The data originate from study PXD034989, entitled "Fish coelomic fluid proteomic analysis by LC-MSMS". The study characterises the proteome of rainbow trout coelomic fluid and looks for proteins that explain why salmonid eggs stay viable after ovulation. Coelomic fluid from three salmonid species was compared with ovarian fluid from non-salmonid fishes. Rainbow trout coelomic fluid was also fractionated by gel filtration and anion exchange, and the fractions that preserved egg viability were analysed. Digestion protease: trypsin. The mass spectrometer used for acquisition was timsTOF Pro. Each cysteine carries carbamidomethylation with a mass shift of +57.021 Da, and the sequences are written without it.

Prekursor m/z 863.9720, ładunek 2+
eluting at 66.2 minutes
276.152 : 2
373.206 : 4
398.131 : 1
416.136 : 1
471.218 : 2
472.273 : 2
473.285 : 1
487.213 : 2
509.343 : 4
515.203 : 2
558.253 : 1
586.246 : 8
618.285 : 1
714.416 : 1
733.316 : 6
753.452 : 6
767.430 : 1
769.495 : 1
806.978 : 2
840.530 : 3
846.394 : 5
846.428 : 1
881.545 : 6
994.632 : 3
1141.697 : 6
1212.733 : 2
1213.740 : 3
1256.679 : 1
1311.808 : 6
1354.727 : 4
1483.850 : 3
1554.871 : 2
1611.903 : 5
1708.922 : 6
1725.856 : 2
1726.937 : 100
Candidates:
#1 DGAGDVAFIKPLAVPEK 99%
Monoisotopic mass: 1725.9301 Da
Precursor error: -0.4 ppm
Bond coverage: 12 of 16
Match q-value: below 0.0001
Observed mass: 1725.929 Da
Explained peaks:
276.15: y2
373.21: y3
472.27: y4
753.45: y7
881.55: y8
994.63: y9
1141.70: y10
1212.73: y11
1311.81: y12
1483.85: y14
1554.87: y15
1611.90: y16
416.14: b5
515.20: b6
586.25: b7
733.32: b8
846.39: b9
1354.73: b14
398.13: b5-H2O
487.21: a6
558.25: a7
1726.94: precursor
1213.74: y11 13C